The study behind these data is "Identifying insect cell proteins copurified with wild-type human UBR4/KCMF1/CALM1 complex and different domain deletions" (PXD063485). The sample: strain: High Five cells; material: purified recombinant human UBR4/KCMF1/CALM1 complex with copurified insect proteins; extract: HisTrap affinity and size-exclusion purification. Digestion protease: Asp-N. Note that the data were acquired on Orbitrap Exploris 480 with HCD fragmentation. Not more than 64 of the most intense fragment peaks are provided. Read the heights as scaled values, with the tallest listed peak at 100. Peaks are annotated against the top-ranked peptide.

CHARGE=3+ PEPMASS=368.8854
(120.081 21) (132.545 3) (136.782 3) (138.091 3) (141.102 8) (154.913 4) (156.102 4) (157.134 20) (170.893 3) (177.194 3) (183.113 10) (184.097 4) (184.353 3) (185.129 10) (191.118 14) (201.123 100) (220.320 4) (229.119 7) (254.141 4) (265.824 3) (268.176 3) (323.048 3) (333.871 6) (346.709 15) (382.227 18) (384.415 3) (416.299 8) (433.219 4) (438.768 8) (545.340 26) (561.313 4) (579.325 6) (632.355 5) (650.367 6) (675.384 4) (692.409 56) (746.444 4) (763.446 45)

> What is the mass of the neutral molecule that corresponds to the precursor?
1103.634 Da; that is (m/z − 1.00728) times 3.

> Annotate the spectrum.
imm(F) = 120.081, internal-LA-CO = 157.134, internal-LA = 185.129, a2 = 201.123, b2 = 229.119, y5^2+ = 346.709, y6^2+ = 382.227, y3 = 416.299, internal-FER = 433.219, y7^2+ = 438.768, y4 = 545.340, internal-FERK = 561.313, y5-NH3 = 675.384, y5 = 692.409, y6 = 763.446

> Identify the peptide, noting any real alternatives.
DLLAFERKL
ID confidence: near certain, 99%
Alternative assignments: none found

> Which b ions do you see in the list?
b2.

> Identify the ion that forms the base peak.
The peak at m/z 201.123 is the ion a2, which here means the first 2 residues (DL), charge 1+, minus CO.

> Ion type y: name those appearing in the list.
y3, y4, y5, y6 and y7.